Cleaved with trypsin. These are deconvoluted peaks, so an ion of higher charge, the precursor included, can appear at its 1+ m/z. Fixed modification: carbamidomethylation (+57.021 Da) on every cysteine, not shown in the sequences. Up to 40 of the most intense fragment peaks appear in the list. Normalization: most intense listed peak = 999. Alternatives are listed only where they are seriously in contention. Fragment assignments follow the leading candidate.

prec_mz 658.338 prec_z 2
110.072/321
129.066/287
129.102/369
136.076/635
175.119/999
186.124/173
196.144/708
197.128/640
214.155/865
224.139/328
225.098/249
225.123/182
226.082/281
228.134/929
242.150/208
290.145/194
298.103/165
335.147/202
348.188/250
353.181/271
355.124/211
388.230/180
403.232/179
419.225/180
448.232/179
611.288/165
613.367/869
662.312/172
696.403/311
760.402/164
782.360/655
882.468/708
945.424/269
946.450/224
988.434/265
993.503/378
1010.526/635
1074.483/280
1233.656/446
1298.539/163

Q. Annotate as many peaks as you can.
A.
| m/z | ion |
|---|---|
| 175.119 | y_1 |
| 290.145 | y_2 |
| 403.232 | y_3 |
| 613.367 | y_5 |
| 760.402 | y_6 |
| 242.150 | b_2 |
| 696.403 | y_6-CH4SO |
| 882.468 | y_8-CH4SO |
| 1010.526 | y_9-CH4SO |
| 224.139 | b_2-H2O |
| 225.123 | b_2-NH3 |
| 353.181 | b_3-NH3 |
| 214.155 | a_2 |

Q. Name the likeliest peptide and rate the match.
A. QIQGEM[Oxidation]PLLDR [secure]

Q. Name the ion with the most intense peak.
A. At m/z 175.119 the ion is y_1, which denotes the last residue (R), charge 1+.

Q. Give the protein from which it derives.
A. DNA repair protein RAD50 (LOC118268905, A0A9R0E989, Spodoptera frugiperda), residues 789 to 799; number of other genes with the same peptide: 1.

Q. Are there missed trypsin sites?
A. No missed cleavages.

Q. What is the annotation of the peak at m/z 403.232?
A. m/z 403.232 represents y_3, namely the last 3 residues (LDR), charge 1+.